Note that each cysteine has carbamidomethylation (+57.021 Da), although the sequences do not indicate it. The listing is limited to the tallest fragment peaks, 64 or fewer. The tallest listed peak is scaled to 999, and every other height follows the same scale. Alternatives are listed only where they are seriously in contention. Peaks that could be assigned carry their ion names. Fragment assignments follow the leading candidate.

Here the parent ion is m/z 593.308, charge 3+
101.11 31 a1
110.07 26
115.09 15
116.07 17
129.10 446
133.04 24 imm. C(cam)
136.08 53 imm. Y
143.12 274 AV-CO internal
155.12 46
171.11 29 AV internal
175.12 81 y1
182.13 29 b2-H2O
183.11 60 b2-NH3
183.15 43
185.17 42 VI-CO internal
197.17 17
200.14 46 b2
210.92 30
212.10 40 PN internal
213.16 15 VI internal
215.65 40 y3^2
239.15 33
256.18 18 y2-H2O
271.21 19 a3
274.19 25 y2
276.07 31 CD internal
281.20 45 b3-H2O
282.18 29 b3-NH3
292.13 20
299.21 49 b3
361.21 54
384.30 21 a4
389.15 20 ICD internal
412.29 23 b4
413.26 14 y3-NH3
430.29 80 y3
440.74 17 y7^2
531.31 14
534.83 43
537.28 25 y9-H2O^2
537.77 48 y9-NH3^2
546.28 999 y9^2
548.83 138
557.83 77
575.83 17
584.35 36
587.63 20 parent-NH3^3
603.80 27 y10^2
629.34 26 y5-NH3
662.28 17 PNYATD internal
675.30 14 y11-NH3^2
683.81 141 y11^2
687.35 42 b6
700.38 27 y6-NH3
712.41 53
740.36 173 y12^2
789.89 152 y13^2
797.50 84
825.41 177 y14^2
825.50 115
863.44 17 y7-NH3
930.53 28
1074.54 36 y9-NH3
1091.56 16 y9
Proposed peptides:
1. KAVICDPNYATDRVR	firm
Mods: only the fixed ones; Bonds covered: 10 of 14; Order taken from the database: P7-N8, Y9-D12

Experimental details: Sample source (organism): Macrostomum lignano. Sample details: strain: DV1; material: tail tissue; extract: deglycosylated. Digestion: Lys-N. The mass spectrometer used was Q Exactive, with HCD as the fragmentation method.